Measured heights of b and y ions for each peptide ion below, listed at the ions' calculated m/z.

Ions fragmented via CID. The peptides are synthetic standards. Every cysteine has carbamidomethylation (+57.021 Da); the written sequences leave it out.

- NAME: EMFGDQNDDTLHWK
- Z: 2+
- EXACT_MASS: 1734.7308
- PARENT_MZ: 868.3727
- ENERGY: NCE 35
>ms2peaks
m/z = 738.331; i = 999; assignment = y12(2+)
m/z = 684.383; i = 367; assignment = y5
m/z = 1028.480; i = 355; assignment = y8
m/z = 799.410; i = 338; assignment = y6
m/z = 1156.538; i = 336; assignment = y9
m/z = 1403.553; i = 277; assignment = b12
m/z = 470.251; i = 264; assignment = y3
m/z = 664.797; i = 262; assignment = y11(2+)
m/z = 333.192; i = 248; assignment = y2
m/z = 1328.587; i = 239; assignment = y11
m/z = 914.437; i = 212; assignment = y7
m/z = 578.773; i = 163; assignment = y9(2+)
m/z = 803.851; i = 130; assignment = y13(2+)
m/z = 1052.363; i = 106; assignment = b9
m/z = 937.336; i = 105; assignment = b8
m/z = 1271.565; i = 104; assignment = y10
m/z = 583.335; i = 96; assignment = y4
m/z = 1266.494; i = 77; assignment = b11
m/z = 795.320; i = 76; assignment = b13(2+)
m/z = 1589.633; i = 74; assignment = b13
m/z = 580.207; i = 73; assignment = b5
m/z = 636.286; i = 72; assignment = y10(2+)
m/z = 822.309; i = 51; assignment = b7
m/z = 1475.655; i = 51; assignment = y12
m/z = 708.266; i = 43; assignment = b6
m/z = 1153.410; i = 27; assignment = b10
m/z = 261.090; i = 23; assignment = b2
m/z = 408.159; i = 11; assignment = b3
m/z = 465.180; i = 10; assignment = b4
m/z = 702.280; i = 8; assignment = b12(2+)

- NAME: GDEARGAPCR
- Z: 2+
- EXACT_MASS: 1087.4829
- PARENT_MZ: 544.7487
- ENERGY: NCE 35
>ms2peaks
m/z = 458.725; i = 999; assignment = y8(2+)
m/z = 394.203; i = 504; assignment = y7(2+)
m/z = 529.237; i = 342; assignment = b5
m/z = 657.295; i = 145; assignment = b7
m/z = 560.261; i = 140; assignment = y5
m/z = 503.239; i = 134; assignment = y4
m/z = 432.202; i = 126; assignment = y3
m/z = 175.119; i = 100; assignment = y1
m/z = 516.238; i = 91; assignment = y9(2+)
m/z = 914.378; i = 71; assignment = b9
m/z = 586.258; i = 40; assignment = b6
m/z = 358.685; i = 28; assignment = y6(2+)
m/z = 373.135; i = 27; assignment = b4
m/z = 916.442; i = 19; assignment = y8
m/z = 377.678; i = 17; assignment = b8(2+)
m/z = 716.362; i = 17; assignment = y6
m/z = 173.056; i = 13; assignment = b2
m/z = 754.348; i = 11; assignment = b8
m/z = 302.098; i = 8; assignment = b3
m/z = 265.122; i = 2; assignment = b5(2+)

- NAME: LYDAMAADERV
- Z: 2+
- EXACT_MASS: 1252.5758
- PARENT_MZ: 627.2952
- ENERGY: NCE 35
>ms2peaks
m/z = 568.756; i = 999; assignment = b10(2+)
m/z = 660.331; i = 915; assignment = y6
m/z = 977.436; i = 685; assignment = y9
m/z = 589.294; i = 674; assignment = y5
m/z = 518.257; i = 492; assignment = y4
m/z = 594.259; i = 421; assignment = b5
m/z = 791.372; i = 385; assignment = y7
m/z = 665.296; i = 342; assignment = b6
m/z = 862.409; i = 249; assignment = y8
m/z = 736.333; i = 245; assignment = b7
m/z = 403.230; i = 215; assignment = y3
m/z = 392.182; i = 211; assignment = b3
m/z = 463.219; i = 190; assignment = b4
m/z = 851.360; i = 151; assignment = b8
m/z = 277.155; i = 122; assignment = b2
m/z = 570.753; i = 82; assignment = y10(2+)
m/z = 274.187; i = 53; assignment = y2
m/z = 980.403; i = 47; assignment = b9
m/z = 489.221; i = 32; assignment = y9(2+)
m/z = 1136.504; i = 19; assignment = b10
m/z = 1140.499; i = 18; assignment = y10
m/z = 396.189; i = 7; assignment = y7(2+)
m/z = 295.151; i = 1; assignment = y5(2+)

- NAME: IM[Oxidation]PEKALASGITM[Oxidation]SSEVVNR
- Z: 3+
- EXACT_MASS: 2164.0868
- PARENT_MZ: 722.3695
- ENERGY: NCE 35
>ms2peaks
m/z = 952.991; i = 999; assignment = y18(2+)
m/z = 889.439; i = 204; assignment = b17(2+)
m/z = 790.405; i = 196; assignment = y7
m/z = 487.222; i = 177; assignment = b4
m/z = 487.299; i = 177; assignment = y4
m/z = 688.352; i = 169; assignment = b13(2+)
m/z = 938.973; i = 164; assignment = b18(2+)
m/z = 703.373; i = 159; assignment = y6
m/z = 388.230; i = 151; assignment = y3
m/z = 1038.488; i = 137; assignment = y9
m/z = 576.290; i = 127; assignment = y10(2+)
m/z = 616.341; i = 124; assignment = y5
m/z = 615.317; i = 122; assignment = b5
m/z = 937.441; i = 121; assignment = y8
m/z = 686.354; i = 114; assignment = b6
m/z = 564.310; i = 108; assignment = b11(2+)
m/z = 1127.613; i = 93; assignment = b11
m/z = 839.905; i = 87; assignment = b16(2+)
m/z = 839.943; i = 87; assignment = y16(2+)
m/z = 289.162; i = 85; assignment = y2
m/z = 775.384; i = 73; assignment = b15(2+)
m/z = 775.896; i = 73; assignment = y15(2+)
m/z = 648.317; i = 72; assignment = y12(2+)
m/z = 261.127; i = 65; assignment = b2
m/z = 519.748; i = 61; assignment = y9(2+)
m/z = 870.475; i = 60; assignment = b8
m/z = 995.995; i = 58; assignment = b19(2+)
m/z = 1014.529; i = 52; assignment = b10
m/z = 683.835; i = 47; assignment = y13(2+)
m/z = 507.768; i = 47; assignment = b10(2+)
m/z = 614.834; i = 45; assignment = b12(2+)
m/z = 957.507; i = 42; assignment = b9
m/z = 799.438; i = 39; assignment = b7
m/z = 904.465; i = 35; assignment = y17(2+)
m/z = 469.224; i = 34; assignment = y8(2+)
m/z = 244.153; i = 33; assignment = y4(2+)
m/z = 740.377; i = 30; assignment = y14(2+)
m/z = 479.257; i = 29; assignment = b9(2+)
m/z = 731.868; i = 28; assignment = b14(2+)
m/z = 1151.573; i = 21; assignment = y10
m/z = 1026.509; i = 15; assignment = y19(2+)
m/z = 1228.661; i = 15; assignment = b12
m/z = 1208.594; i = 13; assignment = y11
m/z = 308.162; i = 13; assignment = b5(2+)
m/z = 358.180; i = 10; assignment = b3
m/z = 400.223; i = 7; assignment = b7(2+)
m/z = 352.190; i = 5; assignment = y6(2+)
m/z = 1295.626; i = 2; assignment = y12
m/z = 1366.663; i = 1; assignment = y13
m/z = 1375.696; i = 1; assignment = b13

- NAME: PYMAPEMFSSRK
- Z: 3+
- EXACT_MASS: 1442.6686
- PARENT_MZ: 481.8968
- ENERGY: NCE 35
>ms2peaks
m/z = 592.284; i = 999; assignment = y10(2+)
m/z = 673.815; i = 451; assignment = y11(2+)
m/z = 526.763; i = 201; assignment = y9(2+)
m/z = 624.346; i = 152; assignment = y5
m/z = 491.245; i = 150; assignment = y8(2+)
m/z = 378.197; i = 127; assignment = y6(2+)
m/z = 689.296; i = 123; assignment = b6
m/z = 261.123; i = 120; assignment = b2
m/z = 463.201; i = 89; assignment = b4
m/z = 820.337; i = 69; assignment = b7
m/z = 312.677; i = 58; assignment = y5(2+)
m/z = 755.387; i = 46; assignment = y6
m/z = 390.246; i = 36; assignment = y3
m/z = 392.164; i = 34; assignment = b3
m/z = 477.278; i = 33; assignment = y4
m/z = 981.482; i = 25; assignment = y8
m/z = 649.289; i = 19; assignment = b11(2+)
m/z = 560.254; i = 15; assignment = b5
m/z = 239.143; i = 13; assignment = y4(2+)
m/z = 303.214; i = 9; assignment = y2
m/z = 442.718; i = 8; assignment = y7(2+)
m/z = 884.429; i = 6; assignment = y7
m/z = 1052.519; i = 5; assignment = y9
m/z = 147.113; i = 4; assignment = y1
m/z = 967.405; i = 4; assignment = b8
m/z = 1054.437; i = 1; assignment = b9
m/z = 195.627; i = 1; assignment = y3(2+)
m/z = 152.111; i = 1; assignment = y2(2+)
m/z = 1183.560; i = 1; assignment = y10

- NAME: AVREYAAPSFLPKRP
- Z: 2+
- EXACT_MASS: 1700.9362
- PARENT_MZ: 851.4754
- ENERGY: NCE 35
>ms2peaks
m/z = 793.944; i = 999; assignment = b14(2+)
m/z = 1205.631; i = 432; assignment = b11
m/z = 941.557; i = 400; assignment = y8
m/z = 1012.594; i = 174; assignment = y9
m/z = 761.394; i = 158; assignment = b7
m/z = 1083.631; i = 150; assignment = y10
m/z = 1246.694; i = 142; assignment = y11
m/z = 1430.779; i = 138; assignment = b13
m/z = 1375.737; i = 131; assignment = y12
m/z = 497.319; i = 125; assignment = y4
m/z = 815.957; i = 112; assignment = y14(2+)
m/z = 1092.547; i = 111; assignment = b10
m/z = 766.423; i = 91; assignment = y13(2+)
m/z = 757.472; i = 76; assignment = y6
m/z = 327.214; i = 70; assignment = b3
m/z = 690.357; i = 55; assignment = b6
m/z = 456.257; i = 43; assignment = b4
m/z = 610.404; i = 42; assignment = y5
m/z = 844.504; i = 40; assignment = y7
m/z = 400.267; i = 40; assignment = y3
m/z = 619.320; i = 35; assignment = b5
m/z = 945.479; i = 32; assignment = b9
m/z = 603.319; i = 22; assignment = b11(2+)
m/z = 546.777; i = 20; assignment = b10(2+)
m/z = 272.172; i = 18; assignment = y2
m/z = 715.893; i = 15; assignment = b13(2+)
m/z = 688.372; i = 15; assignment = y12(2+)
m/z = 381.201; i = 12; assignment = b7(2+)
m/z = 473.243; i = 9; assignment = b9(2+)
m/z = 1302.684; i = 7; assignment = b12
m/z = 471.282; i = 7; assignment = y8(2+)
m/z = 506.801; i = 5; assignment = y9(2+)
m/z = 542.319; i = 3; assignment = y10(2+)
m/z = 1531.838; i = 3; assignment = y13

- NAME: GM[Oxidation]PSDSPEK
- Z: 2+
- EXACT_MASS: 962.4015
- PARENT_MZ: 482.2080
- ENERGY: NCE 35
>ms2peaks
m/z = 759.352; i = 999; assignment = y7
m/z = 205.064; i = 220; assignment = b2
m/z = 460.240; i = 89; assignment = y4
m/z = 380.180; i = 87; assignment = y7(2+)
m/z = 453.697; i = 23; assignment = y8(2+)
m/z = 575.267; i = 16; assignment = y5
m/z = 504.176; i = 16; assignment = b5
m/z = 389.149; i = 12; assignment = b4
m/z = 373.208; i = 12; assignment = y3
m/z = 662.299; i = 8; assignment = y6
m/z = 591.208; i = 6; assignment = b6
m/z = 817.303; i = 6; assignment = b8
m/z = 147.113; i = 5; assignment = y1
m/z = 331.653; i = 4; assignment = y6(2+)
m/z = 302.117; i = 3; assignment = b3
m/z = 688.261; i = 3; assignment = b7
m/z = 288.137; i = 2; assignment = y5(2+)
m/z = 276.155; i = 2; assignment = y2
m/z = 906.387; i = 1; assignment = y8

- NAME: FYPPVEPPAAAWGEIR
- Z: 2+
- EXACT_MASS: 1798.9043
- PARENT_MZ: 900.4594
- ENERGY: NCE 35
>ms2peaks
m/z = 1067.563; i = 999; assignment = y10
m/z = 733.356; i = 479; assignment = b6
m/z = 1392.727; i = 152; assignment = y13
m/z = 1196.606; i = 140; assignment = y11
m/z = 745.394; i = 54; assignment = y14(2+)
m/z = 1489.780; i = 44; assignment = y14
m/z = 604.313; i = 43; assignment = b5
m/z = 696.867; i = 41; assignment = y13(2+)
m/z = 534.285; i = 40; assignment = y10(2+)
m/z = 1069.535; i = 35; assignment = b10
m/z = 826.925; i = 30; assignment = y15(2+)
m/z = 660.346; i = 29; assignment = y5
m/z = 731.383; i = 29; assignment = y6
m/z = 970.510; i = 27; assignment = y9
m/z = 311.139; i = 27; assignment = b2
m/z = 288.203; i = 23; assignment = y2
m/z = 474.267; i = 23; assignment = y4
m/z = 1295.674; i = 23; assignment = y12
m/z = 1140.572; i = 21; assignment = b11
m/z = 802.421; i = 21; assignment = y7
m/z = 1326.652; i = 21; assignment = b12
m/z = 830.408; i = 14; assignment = b7
m/z = 408.192; i = 13; assignment = b3
m/z = 998.498; i = 12; assignment = b9
m/z = 873.458; i = 12; assignment = y8
m/z = 1625.800; i = 10; assignment = b15
m/z = 1512.716; i = 8; assignment = b14
m/z = 648.341; i = 5; assignment = y12(2+)
m/z = 505.245; i = 5; assignment = b4
m/z = 417.246; i = 3; assignment = y3
m/z = 1383.673; i = 2; assignment = b13
m/z = 927.461; i = 2; assignment = b8
m/z = 485.759; i = 2; assignment = y9(2+)
m/z = 1652.843; i = 1; assignment = y15
m/z = 437.233; i = 1; assignment = y8(2+)

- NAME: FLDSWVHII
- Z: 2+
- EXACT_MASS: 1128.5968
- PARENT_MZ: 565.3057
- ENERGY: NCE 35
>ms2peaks
m/z = 869.452; i = 999; assignment = y7
m/z = 481.313; i = 310; assignment = y4
m/z = 261.160; i = 267; assignment = b2
m/z = 499.758; i = 266; assignment = b8(2+)
m/z = 754.425; i = 200; assignment = y6
m/z = 382.245; i = 167; assignment = y3
m/z = 667.393; i = 145; assignment = y5
m/z = 376.187; i = 123; assignment = b3
m/z = 649.298; i = 108; assignment = b5
m/z = 885.425; i = 80; assignment = b7
m/z = 748.366; i = 75; assignment = b6
m/z = 463.219; i = 67; assignment = b4
m/z = 998.509; i = 59; assignment = b8
m/z = 245.186; i = 40; assignment = y2
m/z = 443.216; i = 39; assignment = b7(2+)
m/z = 435.229; i = 39; assignment = y7(2+)
m/z = 982.536; i = 36; assignment = y8
m/z = 334.200; i = 3; assignment = y5(2+)

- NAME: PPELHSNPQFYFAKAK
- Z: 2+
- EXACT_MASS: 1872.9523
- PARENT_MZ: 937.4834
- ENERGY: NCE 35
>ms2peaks
m/z = 864.431; i = 999; assignment = b15(2+)
m/z = 1099.594; i = 816; assignment = y9
m/z = 775.373; i = 600; assignment = b7
m/z = 574.280; i = 570; assignment = b10(2+)
m/z = 574.298; i = 570; assignment = b5
m/z = 1300.668; i = 548; assignment = y11
m/z = 888.957; i = 435; assignment = y15(2+)
m/z = 1528.722; i = 422; assignment = b13
m/z = 1310.616; i = 420; assignment = b11
m/z = 655.812; i = 388; assignment = b11(2+)
m/z = 1457.685; i = 366; assignment = b12
m/z = 729.346; i = 361; assignment = b12(2+)
m/z = 1147.553; i = 352; assignment = b10
m/z = 828.912; i = 343; assignment = b14(2+)
m/z = 1213.636; i = 323; assignment = y10
m/z = 1437.727; i = 294; assignment = y12
m/z = 764.865; i = 245; assignment = b13(2+)
m/z = 840.431; i = 235; assignment = y14(2+)
m/z = 1000.485; i = 229; assignment = b9
m/z = 437.239; i = 210; assignment = b4
m/z = 727.414; i = 178; assignment = y6
m/z = 661.330; i = 177; assignment = b6
m/z = 874.482; i = 172; assignment = y7
m/z = 564.350; i = 158; assignment = y5
m/z = 872.426; i = 144; assignment = b8
m/z = 417.282; i = 141; assignment = y4
m/z = 324.155; i = 107; assignment = b3
m/z = 1550.811; i = 105; assignment = y13
m/z = 346.245; i = 93; assignment = y3
m/z = 500.746; i = 86; assignment = b9(2+)
m/z = 719.367; i = 75; assignment = y12(2+)
m/z = 1656.817; i = 67; assignment = b14
m/z = 1679.854; i = 54; assignment = y14
m/z = 607.322; i = 46; assignment = y10(2+)
m/z = 1002.541; i = 26; assignment = y8
m/z = 1727.854; i = 20; assignment = b15
m/z = 550.300; i = 16; assignment = y9(2+)
m/z = 1776.907; i = 8; assignment = y15

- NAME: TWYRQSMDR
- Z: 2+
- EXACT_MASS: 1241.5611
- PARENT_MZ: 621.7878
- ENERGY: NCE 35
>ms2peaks
m/z = 1068.457; i = 999; assignment = b8
m/z = 607.299; i = 174; assignment = b4
m/z = 288.134; i = 140; assignment = b2
m/z = 636.277; i = 130; assignment = y5
m/z = 508.218; i = 97; assignment = y4
m/z = 571.264; i = 89; assignment = y8(2+)
m/z = 953.430; i = 86; assignment = b7
m/z = 478.224; i = 66; assignment = y7(2+)
m/z = 735.357; i = 53; assignment = b5
m/z = 822.389; i = 50; assignment = b6
m/z = 792.378; i = 46; assignment = y6
m/z = 175.119; i = 45; assignment = y1
m/z = 421.186; i = 44; assignment = y3
m/z = 534.732; i = 40; assignment = b8(2+)
m/z = 290.146; i = 31; assignment = y2
m/z = 451.198; i = 28; assignment = b3
m/z = 396.693; i = 22; assignment = y6(2+)
m/z = 955.441; i = 17; assignment = y7
m/z = 304.153; i = 14; assignment = b4(2+)
m/z = 477.219; i = 11; assignment = b7(2+)
m/z = 368.182; i = 5; assignment = b5(2+)

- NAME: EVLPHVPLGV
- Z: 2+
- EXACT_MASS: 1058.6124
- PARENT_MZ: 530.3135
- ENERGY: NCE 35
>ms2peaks
m/z = 718.425; i = 999; assignment = y7
m/z = 385.245; i = 580; assignment = y4
m/z = 175.108; i = 526; assignment = y2
m/z = 416.258; i = 504; assignment = y8(2+)
m/z = 831.509; i = 458; assignment = y8
m/z = 885.519; i = 249; assignment = b8
m/z = 675.382; i = 245; assignment = b6
m/z = 229.118; i = 228; assignment = b2
m/z = 471.774; i = 184; assignment = b9(2+)
m/z = 342.202; i = 142; assignment = b3
m/z = 359.716; i = 135; assignment = y7(2+)
m/z = 942.541; i = 92; assignment = b9
m/z = 484.313; i = 74; assignment = y5
m/z = 443.263; i = 60; assignment = b8(2+)
m/z = 621.372; i = 54; assignment = y6
m/z = 288.192; i = 52; assignment = y3
m/z = 576.314; i = 29; assignment = b5
m/z = 772.435; i = 22; assignment = b7
m/z = 465.792; i = 9; assignment = y9(2+)
m/z = 439.255; i = 7; assignment = b4
m/z = 338.195; i = 4; assignment = b6(2+)
m/z = 930.577; i = 2; assignment = y9
m/z = 311.190; i = 1; assignment = y6(2+)